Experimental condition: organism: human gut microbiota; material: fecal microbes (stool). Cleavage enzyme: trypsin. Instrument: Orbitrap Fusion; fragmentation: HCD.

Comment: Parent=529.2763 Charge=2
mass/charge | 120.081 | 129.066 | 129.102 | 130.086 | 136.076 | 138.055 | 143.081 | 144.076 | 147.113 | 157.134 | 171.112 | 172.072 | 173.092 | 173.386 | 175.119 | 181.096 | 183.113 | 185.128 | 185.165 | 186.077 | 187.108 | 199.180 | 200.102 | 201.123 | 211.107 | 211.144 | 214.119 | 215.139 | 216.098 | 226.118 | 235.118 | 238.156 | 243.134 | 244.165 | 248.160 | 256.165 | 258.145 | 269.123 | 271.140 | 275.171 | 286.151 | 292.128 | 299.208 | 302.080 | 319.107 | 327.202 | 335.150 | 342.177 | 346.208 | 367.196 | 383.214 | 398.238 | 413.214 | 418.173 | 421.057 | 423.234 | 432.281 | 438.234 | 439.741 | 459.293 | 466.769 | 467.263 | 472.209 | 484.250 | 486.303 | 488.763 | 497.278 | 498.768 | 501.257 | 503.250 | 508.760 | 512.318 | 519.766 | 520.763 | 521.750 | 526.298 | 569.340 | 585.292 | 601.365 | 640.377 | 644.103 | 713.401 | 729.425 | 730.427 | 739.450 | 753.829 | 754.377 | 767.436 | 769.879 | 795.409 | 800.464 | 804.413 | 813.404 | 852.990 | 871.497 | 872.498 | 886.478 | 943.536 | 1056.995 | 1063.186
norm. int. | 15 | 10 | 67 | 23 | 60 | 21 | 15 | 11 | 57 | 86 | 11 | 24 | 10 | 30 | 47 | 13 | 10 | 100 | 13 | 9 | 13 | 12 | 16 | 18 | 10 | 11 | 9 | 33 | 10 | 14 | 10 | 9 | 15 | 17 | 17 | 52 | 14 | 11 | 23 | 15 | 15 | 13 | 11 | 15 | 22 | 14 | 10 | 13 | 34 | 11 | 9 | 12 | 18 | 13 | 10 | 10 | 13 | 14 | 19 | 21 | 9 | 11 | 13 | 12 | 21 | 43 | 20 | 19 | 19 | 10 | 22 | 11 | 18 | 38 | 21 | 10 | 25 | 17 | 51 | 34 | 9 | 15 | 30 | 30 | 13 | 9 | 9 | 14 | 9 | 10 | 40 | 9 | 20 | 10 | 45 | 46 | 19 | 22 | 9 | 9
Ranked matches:
#1 [Carbamyl]-QM[Oxidation]VAHALTK - 0.90
Modifications: carbamylation on the N-terminus and oxidation on M2
Error: -0.5 ppm
Matched intensity: 20%
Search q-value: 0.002
Fragment annotation: y1-18 129.102; y1-17 130.086; a1 144.076; y1 147.113; b1 172.072; y2 248.160; b2-17 302.080; b2 319.107; b3 418.173; y4 432.281; p-64^2 497.278; p-17^2 520.763; y5 569.340; y6 640.377; y7 739.450; y8 886.478